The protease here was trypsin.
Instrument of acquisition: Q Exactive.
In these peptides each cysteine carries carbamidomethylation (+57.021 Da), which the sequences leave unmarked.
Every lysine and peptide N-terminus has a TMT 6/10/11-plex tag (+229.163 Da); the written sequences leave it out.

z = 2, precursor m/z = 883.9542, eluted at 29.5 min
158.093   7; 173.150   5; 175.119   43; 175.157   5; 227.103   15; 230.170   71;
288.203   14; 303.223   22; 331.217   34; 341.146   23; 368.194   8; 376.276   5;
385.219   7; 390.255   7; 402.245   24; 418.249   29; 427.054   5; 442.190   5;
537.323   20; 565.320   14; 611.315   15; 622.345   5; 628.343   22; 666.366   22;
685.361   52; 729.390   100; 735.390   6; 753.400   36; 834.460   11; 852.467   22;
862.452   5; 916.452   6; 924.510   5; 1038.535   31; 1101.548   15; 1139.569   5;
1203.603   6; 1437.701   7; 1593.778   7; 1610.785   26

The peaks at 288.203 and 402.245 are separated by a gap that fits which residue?
For a gap of 114.042, the match is asparagine (N), with residue mass 114.043.

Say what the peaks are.
175.119 y1 +R | 288.203 y2 +L | 402.245 y3 +N | 628.343 y5 +PE | 729.390 y6 +T | 1101.548 y10 | 331.217 b1 +T | 418.249 b2 +S | 565.320 b3 +F | 666.366 b4 +T | 753.400 b5 +S | 852.467 b6 +V | 1038.535 b8 +AD | 1139.569 b9 +T | 158.093 y1-NH3 | 385.219 y3-NH3 | 611.315 y5-NH3 | 735.390 b5-H2O | 834.460 b6-H2O | 303.223 a1 | 390.255 a2 | 537.323 a3 | 227.103 internal PE | 341.146 internal PEN | 442.190 internal TPEN | 230.170 whole tag

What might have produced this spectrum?
1) TSFTSVADTPENLR [0.99]

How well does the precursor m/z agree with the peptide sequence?
The error is -6.3 ppm relative to the theoretical m/z of 883.9597.